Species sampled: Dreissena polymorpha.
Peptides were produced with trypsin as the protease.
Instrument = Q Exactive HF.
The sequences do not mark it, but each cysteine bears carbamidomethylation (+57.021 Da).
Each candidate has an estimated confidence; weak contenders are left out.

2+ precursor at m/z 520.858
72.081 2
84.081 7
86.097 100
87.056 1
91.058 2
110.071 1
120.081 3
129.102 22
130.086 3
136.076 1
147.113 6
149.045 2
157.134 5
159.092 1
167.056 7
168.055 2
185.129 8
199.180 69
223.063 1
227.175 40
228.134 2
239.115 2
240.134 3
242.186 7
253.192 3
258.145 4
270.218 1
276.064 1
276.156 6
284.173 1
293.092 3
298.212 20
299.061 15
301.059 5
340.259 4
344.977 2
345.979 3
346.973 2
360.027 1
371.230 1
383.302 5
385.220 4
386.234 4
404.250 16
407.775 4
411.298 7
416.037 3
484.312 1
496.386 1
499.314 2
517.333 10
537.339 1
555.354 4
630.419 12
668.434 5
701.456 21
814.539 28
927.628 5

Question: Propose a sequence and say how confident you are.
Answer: LLLALIKEK (confident, 99%)

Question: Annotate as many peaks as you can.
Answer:
- Imm-L/I, 86.097
- a2, 199.180
- b2, 227.175
- y7, 814.539
- y1-H2O, 129.102
- y6, 701.456
- internal-LLA, 298.212
- y3, 404.250
- y5, 630.419
- y4, 517.333
- internal-LA, 185.129
- b4, 411.298
- internal-IK, 242.186
- Imm-K-NH3, 84.081
- y2, 276.156
- y1, 147.113
- internal-LA-CO, 157.134
- y8, 927.628
- a4, 383.302
- y2-H2O, 258.145
- b3, 340.259
- y7(2+), 407.775
- y1-NH3, 130.086
- internal-IKE, 371.230
- internal-LIKE, 484.312

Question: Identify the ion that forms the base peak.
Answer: Ion Imm-L/I is the peak at m/z 86.097: the immonium ion of leucine or isoleucine.